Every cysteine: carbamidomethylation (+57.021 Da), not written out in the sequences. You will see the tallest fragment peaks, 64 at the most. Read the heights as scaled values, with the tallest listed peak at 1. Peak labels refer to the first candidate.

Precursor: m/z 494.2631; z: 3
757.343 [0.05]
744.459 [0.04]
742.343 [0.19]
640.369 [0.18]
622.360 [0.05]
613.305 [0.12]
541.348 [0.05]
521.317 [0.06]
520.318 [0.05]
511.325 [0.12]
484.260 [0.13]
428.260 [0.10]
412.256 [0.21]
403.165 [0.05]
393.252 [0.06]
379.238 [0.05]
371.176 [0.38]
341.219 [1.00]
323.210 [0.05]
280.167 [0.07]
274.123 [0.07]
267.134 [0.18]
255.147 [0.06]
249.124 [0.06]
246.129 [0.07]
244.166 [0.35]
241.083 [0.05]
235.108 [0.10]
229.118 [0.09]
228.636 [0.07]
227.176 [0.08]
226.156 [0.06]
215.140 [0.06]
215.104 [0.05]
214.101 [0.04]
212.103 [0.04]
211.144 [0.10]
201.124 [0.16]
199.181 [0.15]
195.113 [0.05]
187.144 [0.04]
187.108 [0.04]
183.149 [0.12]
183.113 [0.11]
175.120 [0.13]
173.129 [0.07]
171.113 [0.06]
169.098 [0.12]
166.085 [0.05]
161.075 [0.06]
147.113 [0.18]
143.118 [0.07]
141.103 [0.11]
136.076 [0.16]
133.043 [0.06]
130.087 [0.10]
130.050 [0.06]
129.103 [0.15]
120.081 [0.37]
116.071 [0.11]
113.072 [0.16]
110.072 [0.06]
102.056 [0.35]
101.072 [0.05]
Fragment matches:
147.113,y1 +K
244.166,y2 +P
341.219,y3 +P
171.113,y3++
412.256,y4 +A
511.325,y5 +V
640.369,y6 +E
211.144,b2 +PL
371.176,b3 +C
484.260,b4 +I
613.305,b5 +E
742.343,b6 +E
129.103,y1-H2O
130.087,y1-NH3
226.156,y2-H2O
323.210,y3-H2O
622.360,y6-H2O
183.149,a2
141.103,int AP-CO
169.098,int AP
195.113,int PP
201.124,int EV-CO
229.118,int EV
246.129,int LC-CO
274.123,int LC
403.165,int CIE
102.056,imm. E
133.043,imm. C(cam)
Likeliest peptide: PLCIEEVEVAPPK [very strong, 99%]
Chemical formula: C66H109N15O21S; Calculated monoisotopic mass: 1479.7643 Da; Intensity explained: 61%; Cleavages seen: 11 of 12; From protein: All-trans-retinol dehydrogenase [NAD(+)] ADH4 (ADH4, P08319); Position in protein: 21-33

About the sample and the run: Sample from Homo sapiens. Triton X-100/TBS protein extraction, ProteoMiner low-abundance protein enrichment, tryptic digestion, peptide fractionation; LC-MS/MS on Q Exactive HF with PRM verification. The sample: material: liver tissue; method: LC-MS/MS, Q Exactive HF. Digestion: trypsin. The method of fragmentation was HCD.